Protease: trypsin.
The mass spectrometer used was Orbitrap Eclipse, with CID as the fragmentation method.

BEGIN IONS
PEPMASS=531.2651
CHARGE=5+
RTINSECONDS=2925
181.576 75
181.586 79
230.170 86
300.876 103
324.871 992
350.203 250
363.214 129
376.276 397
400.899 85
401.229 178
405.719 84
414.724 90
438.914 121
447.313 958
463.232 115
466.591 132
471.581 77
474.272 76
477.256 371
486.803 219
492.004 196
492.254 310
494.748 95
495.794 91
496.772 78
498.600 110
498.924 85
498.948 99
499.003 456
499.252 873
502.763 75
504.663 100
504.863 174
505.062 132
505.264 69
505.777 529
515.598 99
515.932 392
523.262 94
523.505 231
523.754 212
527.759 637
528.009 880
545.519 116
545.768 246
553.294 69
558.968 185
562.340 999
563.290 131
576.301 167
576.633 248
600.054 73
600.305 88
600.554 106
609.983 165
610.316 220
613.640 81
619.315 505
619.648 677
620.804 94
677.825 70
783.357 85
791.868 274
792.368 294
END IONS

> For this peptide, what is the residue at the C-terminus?
Lysine (K)

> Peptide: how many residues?
It contains 16 residues.

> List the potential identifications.
[TMT6plex]-RK[TMT6plex]NDNNNDDIS[Phospho]EHDAK[TMT6plex]
P(correct): 99%
Lower-ranked matches: none

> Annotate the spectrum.
mz,ion
376.276,y1+
447.313,y2+
562.340,y3+
350.203,y4++
414.724,y5++
486.803,b4++
324.871,b4+++
400.899,b6+++
438.914,b7+++
477.256,b8+++
515.598,b9+++
553.294,b10+++
405.719,y5-H2O++
505.777,y7-H3PO4++
563.290,y8-H3PO4++
620.804,y9-H3PO4++
677.825,y10-H3PO4++
791.868,y12-H3PO4++
230.170,tag ion
792.368,y12-H3PO4++ isotope

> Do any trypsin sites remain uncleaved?
Yes; the enzyme missed 2, after R1 and K2.

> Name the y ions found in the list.
y1, y2, y3, y4 and y5.